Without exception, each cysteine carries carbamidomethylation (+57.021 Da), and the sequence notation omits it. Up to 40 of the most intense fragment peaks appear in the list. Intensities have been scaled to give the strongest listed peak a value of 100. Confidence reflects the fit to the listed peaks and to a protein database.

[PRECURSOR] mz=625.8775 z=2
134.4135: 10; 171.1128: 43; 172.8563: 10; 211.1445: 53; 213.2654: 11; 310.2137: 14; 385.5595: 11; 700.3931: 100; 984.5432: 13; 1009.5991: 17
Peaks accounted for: b2 at 171.1128, internal-PL at 211.1445, internal-PLV at 310.2137, y6 at 700.3931, y9 at 1009.5991
Assignment: VAAPLVPLVSER (90%)
Mods: none; Formula: C57H99N15O16; Calculated mass: 1249.7394 Da; Error: +0.8 ppm; Bonds covered: 3 of 11; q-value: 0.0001; Source protein: Isoleucine--tRNA ligase (ileS, A0ACD4BAE7); Precursor neutral mass: 1249.740 Da; Residues the ladder does not order: V1-A2, P4-V6, P7-R12

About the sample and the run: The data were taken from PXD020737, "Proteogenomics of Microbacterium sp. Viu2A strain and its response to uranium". Sample source (organism): Microbacterium sp. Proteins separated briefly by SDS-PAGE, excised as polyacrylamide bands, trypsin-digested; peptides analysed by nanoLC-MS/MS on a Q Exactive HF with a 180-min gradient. Conditions of this sample: strain: Viu2A. The digestion used trypsin. Instrument = Q Exactive HF.